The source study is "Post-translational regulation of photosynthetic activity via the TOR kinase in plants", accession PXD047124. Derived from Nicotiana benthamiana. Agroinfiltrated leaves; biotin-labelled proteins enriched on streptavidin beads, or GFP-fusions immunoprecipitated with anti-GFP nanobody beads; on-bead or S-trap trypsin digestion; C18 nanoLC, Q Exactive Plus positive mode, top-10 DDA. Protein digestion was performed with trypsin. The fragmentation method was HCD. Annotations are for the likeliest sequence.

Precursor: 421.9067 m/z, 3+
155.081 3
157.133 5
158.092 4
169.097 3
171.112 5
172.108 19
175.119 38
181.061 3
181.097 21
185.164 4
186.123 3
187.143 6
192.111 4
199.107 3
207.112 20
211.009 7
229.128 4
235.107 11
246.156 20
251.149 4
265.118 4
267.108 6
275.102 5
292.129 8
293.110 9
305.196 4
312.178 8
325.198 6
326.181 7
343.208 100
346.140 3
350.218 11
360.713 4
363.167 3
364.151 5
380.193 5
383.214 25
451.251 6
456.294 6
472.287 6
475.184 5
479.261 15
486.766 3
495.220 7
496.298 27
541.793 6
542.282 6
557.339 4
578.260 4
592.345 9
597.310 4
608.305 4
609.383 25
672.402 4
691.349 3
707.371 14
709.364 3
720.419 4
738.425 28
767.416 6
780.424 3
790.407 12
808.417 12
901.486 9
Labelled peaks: 158.092 y1-NH3; 169.097 internal PA; 172.108 y3²⁺; 175.119 y1; 185.164 a2; 229.128 y2-NH3; 246.156 y2; 251.149 internal LH; 267.108 internal HE; 325.198 y3-H2O; 326.181 y3-NH3; 343.208 y3; 350.218 b3; 380.193 internal LHE; 456.294 y4; 479.261 b4; 495.220 internal HELD; 557.339 y5; 592.345 b5; 707.371 b6; 780.424 a7; 790.407 b7-H2O; 808.417 b7
Proposed sequence: VLHELDTLPAR - firm
Modifications: none
Formula: C56H94N16O17
Explained intensity: 50%
Cleavages seen: 8 of 10
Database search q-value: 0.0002
Precursor neutral mass: 1262.698 Da
Residues the ladder does not order: V1-H3
Likely interfering peptide: YQAYELIHAR (3+, m/z 421.89): 292.129 b2; 363.167 b3; 383.214 y3; 496.298 y4; 609.383 y5; 738.425 y6; 901.486 y7